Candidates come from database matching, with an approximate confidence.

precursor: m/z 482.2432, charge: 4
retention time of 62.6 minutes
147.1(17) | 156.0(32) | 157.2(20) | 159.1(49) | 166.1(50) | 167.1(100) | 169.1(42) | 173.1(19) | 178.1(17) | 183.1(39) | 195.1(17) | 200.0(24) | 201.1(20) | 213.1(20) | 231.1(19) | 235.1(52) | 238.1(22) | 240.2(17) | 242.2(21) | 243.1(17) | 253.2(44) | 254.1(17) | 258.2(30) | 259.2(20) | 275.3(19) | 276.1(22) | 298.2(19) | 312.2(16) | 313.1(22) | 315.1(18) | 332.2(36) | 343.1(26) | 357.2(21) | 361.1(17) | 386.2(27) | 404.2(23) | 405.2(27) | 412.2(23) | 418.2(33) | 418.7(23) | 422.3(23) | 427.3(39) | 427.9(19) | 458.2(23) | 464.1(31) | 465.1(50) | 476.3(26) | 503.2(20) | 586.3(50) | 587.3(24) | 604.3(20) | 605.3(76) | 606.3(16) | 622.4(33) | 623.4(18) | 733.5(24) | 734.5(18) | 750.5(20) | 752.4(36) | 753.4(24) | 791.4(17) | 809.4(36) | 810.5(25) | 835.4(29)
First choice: [+57.0215]-HHGSEFTPLLQAEFQK
ID confidence: tentative
Alternatives: HH[+57.0215]GSEFTPLLQAEFQK (speculative); H[+57.0215]HGSEFTPLLQAEFQK (speculative)
Same sequence; the site is what is uncertain.
Measured neutral mass: 1924.944 Da
Marked peaks (top candidate): 147.1 is y1 | 167.1 is a1 | 195.1 is b1 | 258.2 is y2-17 | 275.3 is y2 | 332.2 is b2 | 422.3 is y3 | 427.3 is b7^2 | 458.2 is b4-18 | 476.3 is b4 | 605.3 is b5 | 606.3 is b5 M+1 | 622.4 is y5 | 733.5 is y6-17 | 750.5 is y6 | 752.4 is b6

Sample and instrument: Peptides were generated by digestion with trypsin. Fragmentation was done with HCD. Expect fragment mass errors of up to 0.5 m/z.